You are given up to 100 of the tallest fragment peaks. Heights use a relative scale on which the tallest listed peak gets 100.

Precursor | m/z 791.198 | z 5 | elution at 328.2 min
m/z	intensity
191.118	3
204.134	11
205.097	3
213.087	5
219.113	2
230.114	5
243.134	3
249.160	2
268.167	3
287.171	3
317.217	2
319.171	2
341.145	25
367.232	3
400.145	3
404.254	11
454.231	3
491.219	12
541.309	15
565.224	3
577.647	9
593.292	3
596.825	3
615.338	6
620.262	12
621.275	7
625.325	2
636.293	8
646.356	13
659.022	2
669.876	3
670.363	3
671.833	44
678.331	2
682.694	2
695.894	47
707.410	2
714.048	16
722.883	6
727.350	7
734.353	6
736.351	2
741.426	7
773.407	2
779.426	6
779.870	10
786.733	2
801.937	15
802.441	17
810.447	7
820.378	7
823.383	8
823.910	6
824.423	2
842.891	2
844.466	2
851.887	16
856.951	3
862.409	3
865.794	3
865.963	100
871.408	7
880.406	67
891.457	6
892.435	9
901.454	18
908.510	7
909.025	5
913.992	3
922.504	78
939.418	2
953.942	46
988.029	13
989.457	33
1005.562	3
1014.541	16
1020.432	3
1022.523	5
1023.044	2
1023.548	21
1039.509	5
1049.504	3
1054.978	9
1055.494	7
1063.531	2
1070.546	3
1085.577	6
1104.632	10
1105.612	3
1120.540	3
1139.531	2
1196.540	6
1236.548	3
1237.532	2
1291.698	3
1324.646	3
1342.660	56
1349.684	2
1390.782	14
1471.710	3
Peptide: TGKPPQYIAVHVVPDQLMAFGGSSEPC[Carbamidomethyl]ALC[Carbamidomethyl]SLHSIGK - 99%
Mods: carbamidomethylation on C27 and carbamidomethylation on C30
Molecular formula: C174H275N47O52S3
Monoisotopic mass: 3950.9481 Da
Matched intensity: 77%
Protein's organism: Homo sapiens
Observed mass: 3950.954 Da
Order not shown by the fragments: T1-K3, P4-H11, P14-D15, P26-C27, S31-L32, G36-K37
Annotated peaks: 191.118 [int AF-CO], 204.134 [y2], 205.097 [int FG], 213.087 [int PD], 219.113 [int AF], 287.171 [b3], 317.217 [y3], 341.145 [int PDQ], 404.254 [y4], 454.231 [int PDQL], 541.309 [y5], 577.647 [b16^3+], 596.825 [b11^2+], 615.338 [b17^3+], 636.293 [y18^3+], 646.356 [b12^2+], 659.022 [b18^3+], 671.833 [y12^2+], 682.694 [b19^3+], 695.894 [b13^2+], 727.350 [y13-H2O^2+], 736.351 [y13^2+], 741.426 [y7], 779.870 [y14^2+], 801.937 [b15^2+], 802.441 [b15^2+ 13C], 823.383 [y15^2+], 842.891 [y16-H2O^2+], 851.887 [y16^2+], 856.951 [b16-H2O^2+], 865.963 [b16^2+], 871.408 [y17-H2O^2+], 880.406 [y17^2+], 901.454 [y8], 913.992 [b17-NH3^2+], 922.504 [b17^2+], 953.942 [y18^2+], 988.029 [b18^2+], 989.457 [y19^2+], 1014.541 [y9], 1023.548 [b19^2+], 1054.978 [y20^2+], 1085.577 [y10], 1291.698 [b12], 1324.646 [y12-H2O], 1342.660 [y12], 1390.782 [b13], 1471.710 [y13]

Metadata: The sample comes from Homo sapiens. Sample details: material: cell lysate tryptic digest; method: 1D RP UHPLC-MS/MS, 600 min gradient. The peptide ions were fragmented by HCD.